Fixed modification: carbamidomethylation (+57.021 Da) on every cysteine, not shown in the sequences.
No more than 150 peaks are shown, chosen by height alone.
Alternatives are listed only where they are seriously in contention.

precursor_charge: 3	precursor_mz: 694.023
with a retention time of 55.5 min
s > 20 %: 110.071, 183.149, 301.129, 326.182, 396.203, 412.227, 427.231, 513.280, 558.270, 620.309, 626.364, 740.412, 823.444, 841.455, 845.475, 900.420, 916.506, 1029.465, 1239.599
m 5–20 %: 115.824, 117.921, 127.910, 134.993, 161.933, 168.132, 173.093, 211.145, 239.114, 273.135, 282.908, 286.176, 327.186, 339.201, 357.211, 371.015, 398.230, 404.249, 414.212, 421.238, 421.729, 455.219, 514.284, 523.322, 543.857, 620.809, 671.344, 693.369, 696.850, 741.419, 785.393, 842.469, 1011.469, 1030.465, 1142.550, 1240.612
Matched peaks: y3 (326.182), y4 (427.231), y5 (558.270), y6 (671.344), y7 (785.393), y8 (900.420), y9 (1029.465), y10 (1142.550), y11 (1239.599), y11++ (620.309), b2 (301.129), b3 (414.212), b4 (513.280), b5 (626.364), b6 (740.412), b7 (841.455), b7++ (421.238), b3-H2O (396.203), b7-H2O (823.444), b7-H2O++ (412.227), b12-NH3++ (696.850), a2 (273.135), int. PL-CO (183.149), int. PL (211.145), int. TH (239.114), imm H (110.071), y3 isotope (327.186), b4 isotope (514.284), y11++ isotope (620.809), b6 isotope (741.419), y9 isotope (1030.465), y11 isotope (1240.612)
Likeliest peptide: HYLVLNTPLEDNIMTHGL (prob. 99%)
Mods: none | Elemental formula: C93H146N24O28S | Explained intensity: 80% | Backbone bonds with an ion: 14 of 17 | Protein match: Mitochondrial uncoupling protein 4 (SLC25A27, O95847) | Residues: 216-233 | Protein's organism: Homo sapiens | Precursor neutral mass: 2079.047 Da

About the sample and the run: Material from Homo sapiens was analysed. For these spectra the fragmentation method was HCD.